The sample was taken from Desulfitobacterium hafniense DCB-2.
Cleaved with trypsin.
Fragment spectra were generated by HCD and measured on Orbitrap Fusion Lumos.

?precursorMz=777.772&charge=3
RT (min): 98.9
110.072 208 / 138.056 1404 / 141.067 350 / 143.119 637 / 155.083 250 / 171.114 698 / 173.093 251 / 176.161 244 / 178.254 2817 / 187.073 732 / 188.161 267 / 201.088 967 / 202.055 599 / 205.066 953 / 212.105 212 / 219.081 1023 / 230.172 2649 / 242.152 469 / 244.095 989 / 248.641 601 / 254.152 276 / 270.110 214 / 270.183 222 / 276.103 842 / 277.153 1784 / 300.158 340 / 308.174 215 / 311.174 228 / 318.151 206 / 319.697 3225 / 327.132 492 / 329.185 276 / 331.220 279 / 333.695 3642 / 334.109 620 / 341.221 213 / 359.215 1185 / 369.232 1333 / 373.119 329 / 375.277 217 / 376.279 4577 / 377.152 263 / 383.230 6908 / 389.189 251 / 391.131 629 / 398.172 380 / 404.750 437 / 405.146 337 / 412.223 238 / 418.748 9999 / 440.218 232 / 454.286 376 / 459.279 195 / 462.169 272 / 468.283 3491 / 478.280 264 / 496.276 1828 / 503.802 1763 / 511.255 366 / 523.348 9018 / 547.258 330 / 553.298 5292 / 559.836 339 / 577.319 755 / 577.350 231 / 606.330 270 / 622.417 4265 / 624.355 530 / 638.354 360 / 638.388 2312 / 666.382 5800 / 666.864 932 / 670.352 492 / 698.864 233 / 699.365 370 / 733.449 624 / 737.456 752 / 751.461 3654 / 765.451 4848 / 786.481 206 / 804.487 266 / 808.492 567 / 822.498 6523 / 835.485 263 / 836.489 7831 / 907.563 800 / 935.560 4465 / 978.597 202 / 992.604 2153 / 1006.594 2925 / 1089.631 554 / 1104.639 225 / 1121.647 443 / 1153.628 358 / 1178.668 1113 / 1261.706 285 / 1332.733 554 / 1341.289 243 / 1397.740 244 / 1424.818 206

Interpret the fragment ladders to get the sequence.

The precursor at m/z 777.772 with charge 3+ has a neutral mass of 2330.294 Da.

We read the y series from the C-terminus, starting from water plus a proton (19.018):
y1 376.279: +357.261 = K(+229.16)
y2 523.348: +147.069 = F
y3 622.417: +99.069 = V
y4 751.461: +129.044 = E
y5 822.498: +71.037 = A
y7 992.604: +170.106 = a gap that could be A + V, or G + L/I
y8 1121.647: +129.043 = E
y9 1178.668: +57.021 = G
From the last y ion to the whole peptide (MH+): 1152.63 = a gap that this step does not resolve

Take a proton (1.007) as the start and read the b series from the N-terminus:
b1 359.215: +358.208 = E with the terminal +229.16
b2 496.276: +137.061 = H
b3 553.298: +57.022 = G
b4 666.382: +113.084 = L/I
b5 765.451: +99.069 = V
b6 836.489: +71.038 = A
b7 935.560: +99.071 = V
b8 1006.594: +71.034 = A
b9 1153.628: +147.034 = M(+15.99)

Putting the steps together: [+229.1629]-EHGLVAVAM[+15.9949]GE[170.106]AEVFK[+229.1629]. This is not a full sequence. Mass does not tell L from I, so L stands for either.

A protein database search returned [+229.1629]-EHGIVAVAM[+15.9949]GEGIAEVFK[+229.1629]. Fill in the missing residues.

- GI: calculated 170.106, observed 170.106
The whole peptide comes to 2330.271 Da, against 2330.294 measured.

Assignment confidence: 0.99
Matched peaks: 376.279 [y1], 523.348 [y2], 622.417 [y3], 751.461 [y4], 822.498 [y5], 992.604 [y7], 1121.647 [y8], 1178.668 [y9], 359.215 [b1], 496.276 [b2], 248.641 [b2(2+)], 553.298 [b3], 277.153 [b3(2+)], 666.382 [b4], 333.695 [b4(2+)], 765.451 [b5], 383.230 [b5(2+)], 836.489 [b6], 418.748 [b6(2+)], 935.560 [b7], 468.283 [b7(2+)], 1006.594 [b8], 503.802 [b8(2+)], 1153.628 [b9], 577.319 [b9(2+)], 670.352 [b11(2+)], 698.864 [b12(2+)], 733.449 [y4-18], 804.487 [y5-18], 1261.706 [y10-64], 459.279 [b7-18(2+)], 1089.631 [b9-64], 331.220 [a1], 638.388 [a4], 737.456 [a5], 808.492 [a6], 907.563 [a7], 978.597 [a8], 143.119 [internal GI-28], 171.114 [internal GI], 173.093 [internal AE-28], 187.073 [internal GE], 201.088 [internal AE], 205.066 [internal M[+15.9949]G], 219.081 [internal AM[+15.9949]], 242.152 [internal AVA], 244.095 [internal GEG], 270.183 [internal GIV], 276.103 [internal AM[+15.9949]G], 300.158 [internal EGI], 308.174 [internal HGI], 318.151 [internal VAM[+15.9949]], 334.109 [internal M[+15.9949]GE], 341.221 [internal GIVA], 389.189 [internal AVAM[+15.9949]], 391.131 [internal M[+15.9949]GEG], 405.146 [internal AM[+15.9949]GE], 110.072 [H immonium], 230.172 [whole tag], 699.365 [b12(2+) iso1]